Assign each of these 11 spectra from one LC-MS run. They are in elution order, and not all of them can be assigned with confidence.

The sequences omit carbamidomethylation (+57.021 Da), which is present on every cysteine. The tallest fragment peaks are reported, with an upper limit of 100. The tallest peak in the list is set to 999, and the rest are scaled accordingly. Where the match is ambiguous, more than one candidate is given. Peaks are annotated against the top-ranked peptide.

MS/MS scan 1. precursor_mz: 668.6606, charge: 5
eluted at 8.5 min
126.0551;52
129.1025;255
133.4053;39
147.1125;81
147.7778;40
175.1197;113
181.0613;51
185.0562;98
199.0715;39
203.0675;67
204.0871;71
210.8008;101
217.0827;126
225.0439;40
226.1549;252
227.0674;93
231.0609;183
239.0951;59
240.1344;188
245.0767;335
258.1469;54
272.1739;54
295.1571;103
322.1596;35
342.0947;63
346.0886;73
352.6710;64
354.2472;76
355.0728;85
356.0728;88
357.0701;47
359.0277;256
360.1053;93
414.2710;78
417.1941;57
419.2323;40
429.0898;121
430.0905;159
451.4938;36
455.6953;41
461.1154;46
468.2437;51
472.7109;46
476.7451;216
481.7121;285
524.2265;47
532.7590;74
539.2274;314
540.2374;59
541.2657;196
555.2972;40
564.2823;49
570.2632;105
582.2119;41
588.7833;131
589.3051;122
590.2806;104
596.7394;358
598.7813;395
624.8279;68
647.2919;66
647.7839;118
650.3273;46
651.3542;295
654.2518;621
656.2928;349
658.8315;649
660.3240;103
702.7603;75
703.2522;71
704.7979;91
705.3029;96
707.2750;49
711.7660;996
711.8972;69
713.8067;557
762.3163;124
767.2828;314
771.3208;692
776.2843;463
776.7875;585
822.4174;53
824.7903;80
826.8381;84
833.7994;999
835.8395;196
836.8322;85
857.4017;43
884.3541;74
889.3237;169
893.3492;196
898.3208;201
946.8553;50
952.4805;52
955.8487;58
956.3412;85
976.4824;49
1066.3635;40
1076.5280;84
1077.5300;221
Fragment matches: 175.1197 = y1, 185.0562 = SD-H2O internal, 203.0675 = SD internal, 217.0827 = DE-CO internal, 226.1549 = b2, 227.0674 = DE-H2O internal, 231.0609 = DD internal, 245.0767 = DE internal, 295.1571 = y4^2, 342.0947 = DED-H2O internal, 346.0886 = DDD internal, 352.6710 = y5^2, 354.2472 = b3, 360.1053 = DED internal, 417.1941 = y6^2, 419.2323 = b8^2, 461.1154 = DDDD internal, 472.7109 = y7-H2O^2, 476.7451 = b9^2, 481.7121 = y7^2, 532.7590 = b10-NH3^2, 539.2274 = y8^2, 541.2657 = b10^2, 589.3051 = y4, 596.7394 = y9^2, 598.7813 = b11^2, 647.2919 = b12-H2O^2, 647.7839 = b12-NH3^2, 654.2518 = y10^2, 656.2928 = b12^2, 702.7603 = y11-H2O^2, 703.2522 = y11-NH3^2, 704.7979 = b13-H2O^2, 705.3029 = b13-H2O^2 iso1, 711.7660 = y11^2, 713.8067 = b13^2, 762.3163 = b14-H2O^2, 767.2828 = y12-H2O^2, 771.3208 = b14^2, 776.2843 = y12^2, 776.7875 = y12^2 iso1, 824.7903 = y13-H2O^2, 826.8381 = b15-H2O^2, 833.7994 = y13^2, 835.8395 = b15^2, 884.3541 = b16-H2O^2, 889.3237 = y14-H2O^2, 893.3492 = b16^2, 898.3208 = y14^2, 952.4805 = b9
Rank 1: KPKPGNQSDEDDDDEDEDDDDEEDERER as its M+3 isotope, probability 99%
Modifications: none | Calculated monoisotopic mass: 3335.2578 Da | Order taken from the database: K1-P2, P4-S8, E25-E27

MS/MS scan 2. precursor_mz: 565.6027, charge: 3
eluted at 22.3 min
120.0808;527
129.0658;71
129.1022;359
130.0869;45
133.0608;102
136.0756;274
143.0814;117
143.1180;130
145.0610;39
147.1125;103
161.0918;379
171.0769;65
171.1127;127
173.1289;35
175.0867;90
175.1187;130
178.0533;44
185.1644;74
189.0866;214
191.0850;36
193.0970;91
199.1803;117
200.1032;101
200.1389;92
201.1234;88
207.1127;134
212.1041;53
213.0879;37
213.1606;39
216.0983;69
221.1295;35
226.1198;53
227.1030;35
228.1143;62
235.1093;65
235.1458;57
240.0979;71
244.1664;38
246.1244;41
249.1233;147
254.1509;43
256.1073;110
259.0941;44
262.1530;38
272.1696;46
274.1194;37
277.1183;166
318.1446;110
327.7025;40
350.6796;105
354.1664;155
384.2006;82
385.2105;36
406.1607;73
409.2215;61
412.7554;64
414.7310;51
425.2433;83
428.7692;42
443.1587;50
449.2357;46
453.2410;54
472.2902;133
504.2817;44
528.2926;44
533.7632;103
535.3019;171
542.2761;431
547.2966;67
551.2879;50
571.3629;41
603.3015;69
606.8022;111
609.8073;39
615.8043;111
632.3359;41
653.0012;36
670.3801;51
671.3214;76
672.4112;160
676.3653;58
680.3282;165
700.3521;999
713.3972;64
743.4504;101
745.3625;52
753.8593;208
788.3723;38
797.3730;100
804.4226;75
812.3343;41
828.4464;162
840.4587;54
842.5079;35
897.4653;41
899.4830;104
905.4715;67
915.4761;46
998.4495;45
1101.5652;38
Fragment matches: 120.0808 = imm(F), 161.0918 = a2, 171.0769 = b2-H2O, 175.1187 = y1, 189.0866 = b2, 200.1389 = AK internal, 207.1127 = SF-CO internal, 235.1093 = SF internal, 246.1244 = W[Oxidation]A-CO internal, 249.1233 = FE-CO internal, 259.0941 = EE internal, 262.1530 = y2, 274.1194 = W[Oxidation]A internal, 277.1183 = FE internal, 318.1446 = b3-H2O, 350.6796 = y6^2, 406.1607 = FEE internal, 409.2215 = y3, 414.7310 = y7^2, 542.2761 = y9-H2O^2, 551.2879 = y9^2, 603.3015 = y5, 606.8022 = y10-H2O^2, 615.8043 = y10^2, 671.3214 = y11-H2O^2, 680.3282 = y11^2, 700.3521 = y6, 753.8593 = y12^2, 788.3723 = y13-H2O^2, 797.3730 = y13^2, 828.4464 = y7, 899.4830 = y8, 1101.5652 = y9
Rank 1: TSFEEW[Oxidation]AKPGHFSR, probability 70%

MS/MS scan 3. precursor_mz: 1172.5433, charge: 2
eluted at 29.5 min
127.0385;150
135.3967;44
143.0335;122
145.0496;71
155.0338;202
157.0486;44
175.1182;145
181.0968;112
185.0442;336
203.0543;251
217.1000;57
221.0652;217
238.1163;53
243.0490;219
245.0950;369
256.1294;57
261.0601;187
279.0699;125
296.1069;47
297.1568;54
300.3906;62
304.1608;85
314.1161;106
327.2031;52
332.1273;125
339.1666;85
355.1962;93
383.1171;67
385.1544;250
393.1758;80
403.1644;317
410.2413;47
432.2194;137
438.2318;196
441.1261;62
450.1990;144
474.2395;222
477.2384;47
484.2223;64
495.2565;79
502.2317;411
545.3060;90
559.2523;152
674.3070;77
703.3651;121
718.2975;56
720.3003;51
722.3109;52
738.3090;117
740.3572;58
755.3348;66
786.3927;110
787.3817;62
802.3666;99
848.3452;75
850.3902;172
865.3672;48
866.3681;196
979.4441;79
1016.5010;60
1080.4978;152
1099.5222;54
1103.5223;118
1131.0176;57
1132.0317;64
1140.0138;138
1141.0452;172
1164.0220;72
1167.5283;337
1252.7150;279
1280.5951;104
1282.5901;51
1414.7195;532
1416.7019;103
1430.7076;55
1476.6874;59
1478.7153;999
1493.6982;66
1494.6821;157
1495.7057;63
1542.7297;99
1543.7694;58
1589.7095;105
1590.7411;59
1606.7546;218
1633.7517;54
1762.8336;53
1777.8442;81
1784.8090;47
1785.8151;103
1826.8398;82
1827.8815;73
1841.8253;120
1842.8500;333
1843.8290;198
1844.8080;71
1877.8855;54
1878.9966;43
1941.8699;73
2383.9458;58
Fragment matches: 175.1182 = y1, 238.1163 = PSA-H2O internal, 256.1294 = PSA internal, 304.1608 = y2, 355.1962 = PSAV internal, 432.2194 = y3, 545.3060 = y4, 703.3651 = y6, 720.3003 = b7-H2O, 738.3090 = b7, 848.3452 = b8-H2O, 866.3681 = b8, 979.4441 = y8, 1016.5010 = y9-CH4SO, 1080.4978 = y9, 1103.5223 = y10-CH4SO, 1164.0220 = prec-NH3^2, 1167.5283 = y10, 1280.5951 = y11, 1414.7195 = y13-CH4SO, 1476.6874 = b14-H2O, 1478.7153 = y13, 1494.6821 = b14, 1606.7546 = y14, 1826.8398 = y16
Rank 1: M[Dioxidation]PSAVGYQPTLSTEM[Oxidation]GTLQER, probability 80%

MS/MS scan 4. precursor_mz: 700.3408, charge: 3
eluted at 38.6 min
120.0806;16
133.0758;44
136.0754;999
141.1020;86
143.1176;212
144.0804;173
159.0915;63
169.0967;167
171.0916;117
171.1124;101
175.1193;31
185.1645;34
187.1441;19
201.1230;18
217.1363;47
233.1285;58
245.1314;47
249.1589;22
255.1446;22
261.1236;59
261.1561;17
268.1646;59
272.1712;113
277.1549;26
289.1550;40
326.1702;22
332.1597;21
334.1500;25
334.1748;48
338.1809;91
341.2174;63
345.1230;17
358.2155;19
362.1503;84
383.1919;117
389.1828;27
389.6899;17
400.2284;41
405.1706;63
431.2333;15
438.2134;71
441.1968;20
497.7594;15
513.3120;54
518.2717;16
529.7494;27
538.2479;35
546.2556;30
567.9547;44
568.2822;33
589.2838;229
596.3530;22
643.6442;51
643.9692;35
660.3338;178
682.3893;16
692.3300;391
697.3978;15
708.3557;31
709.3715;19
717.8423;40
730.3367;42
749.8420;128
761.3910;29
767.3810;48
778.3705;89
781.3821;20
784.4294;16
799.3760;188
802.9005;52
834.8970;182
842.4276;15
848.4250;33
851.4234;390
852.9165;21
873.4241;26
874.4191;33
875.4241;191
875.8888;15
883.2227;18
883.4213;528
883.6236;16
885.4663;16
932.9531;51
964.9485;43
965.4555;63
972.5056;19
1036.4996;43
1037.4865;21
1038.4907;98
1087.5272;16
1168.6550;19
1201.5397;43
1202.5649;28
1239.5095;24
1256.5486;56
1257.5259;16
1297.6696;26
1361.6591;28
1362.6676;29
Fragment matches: 136.0754 = imm(Y), 141.1020 = PA-CO internal, 143.1176 = a2, 169.0967 = PA internal, 171.1124 = b2, 175.1193 = y1, 233.1285 = YP-CO internal, 249.1589 = IY-CO internal, 255.1446 = y2-NH3, 261.1236 = YP internal, 268.1646 = PAV internal, 272.1712 = y2, 277.1549 = IY internal, 326.1702 = DPL internal, 332.1597 = YPA internal, 334.1748 = b3, 383.1919 = PAVD internal, 389.1828 = M[Oxidation]LQ internal, 400.2284 = y3, 431.2333 = b4, 513.3120 = y4, 589.2838 = y16^3, 596.3530 = y5-CH4SO, 660.3338 = y12-CH4SO^2, 692.3300 = y12^2, 697.3978 = y6-CH4SO, 717.8423 = y13-CH4SO^2, 749.8420 = y13^2, 761.3910 = y6, 767.3810 = y14-CH4SO^2, 784.4294 = y7-CH4SO, 799.3760 = y14^2, 802.9005 = y15-CH4SO^2, 834.8970 = y15^2, 848.4250 = y7, 851.4234 = y16-CH4SO^2, 874.4191 = y16-H2O^2, 883.4213 = y16^2, 932.9531 = y17-CH4SO^2, 964.9485 = y17^2, 965.4555 = y17^2 iso1, 972.5056 = y9-CH4SO, 1036.4996 = y9
Rank 1: GIYPAVDPLDSTSTM[Oxidation]LQPR + a sodium ion in place of a proton (+21.982 Da) (site open), probability 90%

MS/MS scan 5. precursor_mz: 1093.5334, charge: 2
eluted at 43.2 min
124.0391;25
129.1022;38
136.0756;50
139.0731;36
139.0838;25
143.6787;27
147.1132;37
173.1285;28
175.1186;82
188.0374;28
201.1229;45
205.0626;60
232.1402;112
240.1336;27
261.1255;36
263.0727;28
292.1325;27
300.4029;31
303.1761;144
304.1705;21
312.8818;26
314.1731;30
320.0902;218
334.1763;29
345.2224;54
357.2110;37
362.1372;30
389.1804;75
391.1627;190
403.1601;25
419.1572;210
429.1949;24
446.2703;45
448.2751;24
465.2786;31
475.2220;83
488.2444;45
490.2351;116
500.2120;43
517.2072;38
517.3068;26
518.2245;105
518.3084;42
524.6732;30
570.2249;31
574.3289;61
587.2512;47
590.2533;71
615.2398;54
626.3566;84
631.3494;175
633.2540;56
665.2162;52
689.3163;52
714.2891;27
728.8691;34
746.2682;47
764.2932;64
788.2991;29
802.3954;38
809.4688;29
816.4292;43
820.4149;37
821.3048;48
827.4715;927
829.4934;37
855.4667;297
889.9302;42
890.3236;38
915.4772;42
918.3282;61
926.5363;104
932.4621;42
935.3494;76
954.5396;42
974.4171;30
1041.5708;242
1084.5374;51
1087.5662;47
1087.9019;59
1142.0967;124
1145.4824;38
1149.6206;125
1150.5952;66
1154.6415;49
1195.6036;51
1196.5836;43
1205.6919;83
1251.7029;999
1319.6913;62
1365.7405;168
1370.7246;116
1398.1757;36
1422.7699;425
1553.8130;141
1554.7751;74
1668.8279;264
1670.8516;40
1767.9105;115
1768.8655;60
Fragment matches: 175.1186 = y1, 205.0626 = b2, 232.1402 = y2, 320.0902 = b3, 345.2224 = y3, 362.1372 = M[Oxidation]DV internal, 391.1627 = a4, 403.1601 = VDMG internal, 419.1572 = b4, 429.1949 = DVVD internal, 446.2703 = y4, 500.2120 = b5-H2O, 517.3068 = y5, 518.2245 = b5, 574.3289 = y6, 615.2398 = b6-H2O, 626.3566 = y13^2, 631.3494 = y7, 633.2540 = b6, 764.2932 = b7, 809.4688 = y9-H2O, 821.3048 = b8, 827.4715 = y9, 918.3282 = b9-NH3, 926.5363 = y10, 935.3494 = b9, 1041.5708 = y11, 1084.5374 = prec-H2O^2, 1145.4824 = b11, 1154.6415 = y12, 1251.7029 = y13, 1365.7405 = y14, 1422.7699 = y15, 1553.8130 = y16, 1668.8279 = y17, 1767.9105 = y18
Rank 1: GM[Oxidation]DVVDMGNPLS[Formyl]VPVGGATLGR, probability 90%
Modifications: oxidation on M2 and formylation on S12 | Calculated monoisotopic mass: 2185.0507 Da | Order taken from the database: G1-M2, P14-V15

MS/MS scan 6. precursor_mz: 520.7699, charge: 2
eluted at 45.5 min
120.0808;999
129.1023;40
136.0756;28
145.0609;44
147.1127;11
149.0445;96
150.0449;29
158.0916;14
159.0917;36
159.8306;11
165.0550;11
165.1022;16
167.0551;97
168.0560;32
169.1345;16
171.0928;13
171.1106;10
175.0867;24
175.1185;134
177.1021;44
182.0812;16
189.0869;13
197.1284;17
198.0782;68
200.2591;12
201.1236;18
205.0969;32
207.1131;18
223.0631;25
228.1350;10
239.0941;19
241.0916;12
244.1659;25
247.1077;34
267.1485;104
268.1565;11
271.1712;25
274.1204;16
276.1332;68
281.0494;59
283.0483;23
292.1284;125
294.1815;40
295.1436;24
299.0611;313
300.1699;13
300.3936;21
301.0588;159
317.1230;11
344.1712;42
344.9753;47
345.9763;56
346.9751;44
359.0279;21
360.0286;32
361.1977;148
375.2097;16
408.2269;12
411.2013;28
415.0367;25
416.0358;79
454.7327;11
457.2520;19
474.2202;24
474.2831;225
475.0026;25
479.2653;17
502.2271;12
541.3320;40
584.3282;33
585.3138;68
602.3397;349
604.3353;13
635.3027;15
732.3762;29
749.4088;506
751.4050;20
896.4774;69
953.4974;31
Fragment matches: 120.0808 = imm(F), 145.0609 = b2, 158.0916 = y1-NH3, 159.0917 = imm(W), 175.1185 = y1, 177.1021 = GF-CO internal, 205.0969 = GF internal, 267.1485 = FF-CO internal, 274.1204 = b3-H2O, 276.1332 = FQ internal, 292.1284 = b3, 295.1436 = FF internal, 300.1699 = IW internal, 344.1712 = y2-NH3, 361.1977 = y2, 375.2097 = y5^2, 457.2520 = y3-NH3, 474.2831 = y3, 584.3282 = y4-H2O, 585.3138 = y4-NH3, 602.3397 = y4, 732.3762 = y5-NH3, 749.4088 = y5, 896.4774 = y6, 953.4974 = y7
Rank 1: SGFFQIWR, probability 99%
Modifications: none | Calculated monoisotopic mass: 1039.5240 Da | Order taken from the database: none

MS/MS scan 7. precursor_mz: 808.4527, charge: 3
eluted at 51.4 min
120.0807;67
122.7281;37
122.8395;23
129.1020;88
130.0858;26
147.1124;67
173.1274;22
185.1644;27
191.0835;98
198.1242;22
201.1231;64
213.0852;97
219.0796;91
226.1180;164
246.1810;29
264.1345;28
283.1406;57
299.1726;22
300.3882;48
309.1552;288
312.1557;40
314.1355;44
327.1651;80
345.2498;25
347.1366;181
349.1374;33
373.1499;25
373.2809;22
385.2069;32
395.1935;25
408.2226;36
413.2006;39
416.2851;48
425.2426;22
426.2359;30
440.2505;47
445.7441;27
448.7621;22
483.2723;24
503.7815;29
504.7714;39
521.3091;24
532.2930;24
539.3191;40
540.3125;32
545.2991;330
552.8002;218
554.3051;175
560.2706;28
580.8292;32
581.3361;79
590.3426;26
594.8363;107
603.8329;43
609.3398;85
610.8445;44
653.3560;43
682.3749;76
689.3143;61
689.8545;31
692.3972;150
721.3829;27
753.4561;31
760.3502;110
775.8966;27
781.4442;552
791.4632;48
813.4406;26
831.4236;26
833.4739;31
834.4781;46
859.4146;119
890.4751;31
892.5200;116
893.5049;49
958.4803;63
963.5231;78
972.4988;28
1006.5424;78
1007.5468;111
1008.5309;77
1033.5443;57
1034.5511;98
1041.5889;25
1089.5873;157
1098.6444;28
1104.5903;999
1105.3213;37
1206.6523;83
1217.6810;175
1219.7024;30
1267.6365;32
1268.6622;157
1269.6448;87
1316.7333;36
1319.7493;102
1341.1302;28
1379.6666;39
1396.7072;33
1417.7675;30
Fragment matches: 120.0807 = imm(F), 129.1020 = y1-H2O, 130.0858 = y1-NH3, 147.1124 = y1, 173.1274 = y3^2, 198.1242 = PQ-CO internal, 201.1231 = TV internal, 213.0852 = PD internal, 226.1180 = PQ internal, 246.1810 = y2, 309.1552 = PQT-H2O internal, 312.1557 = PVD internal, 314.1355 = PDT internal, 327.1651 = PQT internal, 345.2498 = y3, 413.2006 = PDTV internal, 416.2851 = y4, 426.2359 = VPQT internal, 440.2505 = b4, 503.7815 = b9^2, 539.3191 = PQTVL internal, 545.2991 = b10-H2O^2, 552.8002 = y10^2, 554.3051 = b10^2, 560.2706 = PDTVF internal, 594.8363 = b11-H2O^2, 603.8329 = b11^2, 609.3398 = y11^2, 682.3749 = b6, 689.3143 = PDTVFE internal, 692.3972 = y6, 781.4442 = b7, 791.4632 = y7, 813.4406 = y15-NH3^2, 892.5200 = y8, 1006.5424 = b9, 1007.5468 = y9, 1089.5873 = b20^2, 1104.5903 = y10, 1206.6523 = b11, 1217.6810 = y11, 1316.7333 = y12, 1319.7493 = b12, 1417.7675 = y13
Rank 1: KPVDIEVPQTVLPDTVFEAVVK, probability 99%
Modifications: none | Calculated monoisotopic mass: 2422.3359 Da | Order taken from the database: K1-D4, I5-E6, P8-Q9, F17-E18

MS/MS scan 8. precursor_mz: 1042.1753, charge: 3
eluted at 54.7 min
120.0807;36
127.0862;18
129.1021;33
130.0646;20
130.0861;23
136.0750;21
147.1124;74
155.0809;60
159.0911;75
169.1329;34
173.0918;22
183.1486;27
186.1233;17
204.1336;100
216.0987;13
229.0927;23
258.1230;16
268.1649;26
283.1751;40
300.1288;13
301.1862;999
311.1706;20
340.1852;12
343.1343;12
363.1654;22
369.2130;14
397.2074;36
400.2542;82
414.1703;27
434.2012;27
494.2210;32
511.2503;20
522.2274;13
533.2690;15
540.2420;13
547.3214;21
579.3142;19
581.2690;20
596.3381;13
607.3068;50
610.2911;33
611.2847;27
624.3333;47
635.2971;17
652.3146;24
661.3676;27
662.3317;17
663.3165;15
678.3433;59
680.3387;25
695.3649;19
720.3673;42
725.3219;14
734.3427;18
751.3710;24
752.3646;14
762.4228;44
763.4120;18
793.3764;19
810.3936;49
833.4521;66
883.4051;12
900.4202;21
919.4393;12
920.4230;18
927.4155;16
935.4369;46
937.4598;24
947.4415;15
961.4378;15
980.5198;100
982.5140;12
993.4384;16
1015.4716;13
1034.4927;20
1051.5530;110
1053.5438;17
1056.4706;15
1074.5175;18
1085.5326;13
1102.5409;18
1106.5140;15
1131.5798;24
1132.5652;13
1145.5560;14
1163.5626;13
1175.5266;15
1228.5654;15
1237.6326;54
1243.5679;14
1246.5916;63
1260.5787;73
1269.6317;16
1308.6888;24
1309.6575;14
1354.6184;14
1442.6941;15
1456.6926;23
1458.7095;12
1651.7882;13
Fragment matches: no assignments
Rank 1: unknown

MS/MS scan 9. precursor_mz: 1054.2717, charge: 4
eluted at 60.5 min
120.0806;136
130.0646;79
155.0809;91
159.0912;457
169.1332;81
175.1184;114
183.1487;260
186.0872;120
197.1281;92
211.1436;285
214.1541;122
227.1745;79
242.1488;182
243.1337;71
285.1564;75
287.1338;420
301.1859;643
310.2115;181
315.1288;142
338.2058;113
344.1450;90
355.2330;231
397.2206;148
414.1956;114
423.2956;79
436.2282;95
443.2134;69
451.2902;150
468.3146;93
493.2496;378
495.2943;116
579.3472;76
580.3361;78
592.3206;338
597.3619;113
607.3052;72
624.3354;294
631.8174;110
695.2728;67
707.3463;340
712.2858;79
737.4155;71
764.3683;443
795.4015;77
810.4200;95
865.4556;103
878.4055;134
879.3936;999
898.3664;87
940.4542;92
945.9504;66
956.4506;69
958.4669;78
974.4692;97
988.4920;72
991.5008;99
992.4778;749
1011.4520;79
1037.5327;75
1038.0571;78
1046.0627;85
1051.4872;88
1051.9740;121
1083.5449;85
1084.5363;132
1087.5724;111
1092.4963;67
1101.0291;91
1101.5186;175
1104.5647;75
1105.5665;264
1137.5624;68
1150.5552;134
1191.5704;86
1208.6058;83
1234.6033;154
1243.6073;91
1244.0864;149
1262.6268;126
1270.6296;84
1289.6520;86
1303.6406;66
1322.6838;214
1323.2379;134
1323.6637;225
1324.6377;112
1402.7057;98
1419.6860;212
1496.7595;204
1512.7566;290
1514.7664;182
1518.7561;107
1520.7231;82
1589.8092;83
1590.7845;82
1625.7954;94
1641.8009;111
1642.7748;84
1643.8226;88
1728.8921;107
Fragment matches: 120.0806 = imm(F), 159.0912 = imm(W), 175.1184 = y1, 285.1564 = VGQ internal, 287.1338 = SAQ internal, 310.2115 = PIV internal, 315.1288 = GQE internal, 397.2206 = WPI internal, 414.1956 = VGQE internal, 436.2282 = y4, 493.2496 = y5, 495.2943 = PIVGQ internal, 592.3206 = y6, 624.3354 = PIVGQE internal, 695.2728 = b6-NH3, 707.3463 = y7, 712.2858 = b6, 764.3683 = y8, 879.3936 = y9, 898.3664 = b7, 974.4692 = y10-H2O, 992.4778 = y10, 1011.4520 = b8, 1051.4872 = b19^2, 1092.4963 = b20-NH3^2, 1101.0291 = b20^2, 1105.5665 = y11, 1150.5552 = b21^2, 1234.6033 = y12, 1243.6073 = b22^2, 1419.6860 = y14, 1518.7561 = y15, 1728.8921 = y17
Rank 1: FSNYEAWLSDPTHIGPSAQVVWPIVGQEILN[Deamidated]GDVGGGFR, probability 98%
Modifications: deamidation on N31 | Calculated monoisotopic mass: 4213.0545 Da | Order taken from the database: F1-A6, S9-Q19, P23-I24, G26-Q27, G36-F38

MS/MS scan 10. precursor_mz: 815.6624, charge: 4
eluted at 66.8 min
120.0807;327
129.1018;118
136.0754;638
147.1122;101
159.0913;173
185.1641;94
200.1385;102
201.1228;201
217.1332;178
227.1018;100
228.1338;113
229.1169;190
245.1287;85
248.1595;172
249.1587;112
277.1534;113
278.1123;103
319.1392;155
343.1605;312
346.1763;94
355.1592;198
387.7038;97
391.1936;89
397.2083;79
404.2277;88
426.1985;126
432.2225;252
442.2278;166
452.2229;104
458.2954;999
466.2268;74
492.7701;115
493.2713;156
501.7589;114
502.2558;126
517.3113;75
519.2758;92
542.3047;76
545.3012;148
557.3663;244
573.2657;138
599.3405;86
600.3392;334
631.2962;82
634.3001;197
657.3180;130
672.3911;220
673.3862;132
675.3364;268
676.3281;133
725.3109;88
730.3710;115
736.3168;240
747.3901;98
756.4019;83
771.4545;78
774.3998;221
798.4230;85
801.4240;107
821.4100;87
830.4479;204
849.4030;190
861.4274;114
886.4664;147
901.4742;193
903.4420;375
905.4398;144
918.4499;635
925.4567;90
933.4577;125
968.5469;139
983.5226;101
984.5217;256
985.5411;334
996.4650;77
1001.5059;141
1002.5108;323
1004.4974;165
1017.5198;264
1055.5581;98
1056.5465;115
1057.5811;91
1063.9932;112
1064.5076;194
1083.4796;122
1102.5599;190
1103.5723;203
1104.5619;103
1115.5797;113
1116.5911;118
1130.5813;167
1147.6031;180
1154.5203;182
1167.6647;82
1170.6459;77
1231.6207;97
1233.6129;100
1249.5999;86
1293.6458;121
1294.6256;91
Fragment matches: 120.0807 = imm(F), 129.1018 = y1-H2O, 136.0754 = imm(Y), 147.1122 = y1, 200.1385 = y2-H2O, 201.1228 = y2-NH3, 319.1392 = b3, 343.1605 = NID internal, 355.1592 = PEQ internal, 404.2277 = a4, 426.1985 = PEQA internal, 432.2225 = b4, 502.2558 = y5-NH3, 517.3113 = a5, 519.2758 = y5, 545.3012 = b5, 573.2657 = PEQAF internal, 634.3001 = y6, 730.3710 = y7-NH3, 747.3901 = y7, 861.4274 = y8, 918.4499 = y9, 933.4577 = y17^2, 1017.5198 = y10, 1293.6458 = y12
Rank 1: GFNLILSGEFDSLPEQAFYLVGNIDEATAK as its M+1 isotope, probability 90%
Modifications: none | Calculated monoisotopic mass: 3257.6132 Da | Order taken from the database: G1-N3, L6-L13, P14-F18, Y19-L20, E26-A29

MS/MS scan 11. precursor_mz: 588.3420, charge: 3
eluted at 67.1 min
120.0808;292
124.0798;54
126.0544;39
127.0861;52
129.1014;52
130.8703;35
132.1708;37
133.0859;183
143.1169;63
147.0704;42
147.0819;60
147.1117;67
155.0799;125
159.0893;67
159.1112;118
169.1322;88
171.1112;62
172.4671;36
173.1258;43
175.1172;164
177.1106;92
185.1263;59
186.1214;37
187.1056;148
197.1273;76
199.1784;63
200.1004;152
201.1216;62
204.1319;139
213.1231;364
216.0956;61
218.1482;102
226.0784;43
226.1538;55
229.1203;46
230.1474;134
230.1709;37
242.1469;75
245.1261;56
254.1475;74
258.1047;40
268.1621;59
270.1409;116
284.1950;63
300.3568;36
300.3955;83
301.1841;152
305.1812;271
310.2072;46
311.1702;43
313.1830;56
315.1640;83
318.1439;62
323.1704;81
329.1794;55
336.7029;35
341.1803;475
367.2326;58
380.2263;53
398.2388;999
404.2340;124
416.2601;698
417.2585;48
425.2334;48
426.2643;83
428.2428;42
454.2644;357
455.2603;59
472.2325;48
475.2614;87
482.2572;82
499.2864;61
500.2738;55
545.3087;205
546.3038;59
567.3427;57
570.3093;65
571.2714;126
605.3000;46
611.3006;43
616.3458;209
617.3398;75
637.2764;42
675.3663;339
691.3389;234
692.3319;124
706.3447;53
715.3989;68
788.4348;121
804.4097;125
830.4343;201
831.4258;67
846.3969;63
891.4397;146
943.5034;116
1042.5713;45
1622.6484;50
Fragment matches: 120.0808 = imm(F), 129.1014 = y1-H2O, 147.1117 = y1, 185.1263 = a2, 186.1214 = y2-H2O, 187.1056 = y2-NH3, 204.1319 = y2, 213.1231 = b2, 254.1475 = GPV internal, 268.1621 = IGP internal, 284.1950 = IIG internal, 301.1841 = y3, 313.1830 = a3, 323.1704 = b3-H2O, 341.1803 = b3, 367.2326 = IGPV internal, 380.2263 = y4-H2O, 398.2388 = y4, 454.2644 = b4, 545.3087 = y5, 567.3427 = b5, 616.3458 = y6, 830.4343 = y8
Rank 1: [Formyl]-IAQIIGPVLDVAFPPGK, probability 90%
Modifications: formylation on the N-terminus | Calculated monoisotopic mass: 1762.0029 Da | Order taken from the database: I1-A2, G6-L9, D10-V11

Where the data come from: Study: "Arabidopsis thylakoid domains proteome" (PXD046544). Origin (species): Arabidopsis thaliana. The study maps the protein composition of thylakoid membrane domains (grana, grana margins or connecting domain, curvature, stroma lamellae) in Arabidopsis. Thylakoids were fractionated by digitonin solubilisation and differential centrifugation, and fractions were analysed by shotgun proteomics. The two runs here are a grana and a stroma lamellae fraction. Thylakoids from rosettes solubilised with digitonin, fractions pelleted by differential centrifugation; short SDS-PAGE, in-gel trypsin digestion; C18 nanoLC 60 min gradient, Q Exactive HF data-dependent MS/MS, iRT peptides spiked. The sample: strain: Col-0; genotype: wild type; material: thylakoid stroma lamellae fraction. Proteins were cut into peptides with trypsin. Fragmentation method: HCD.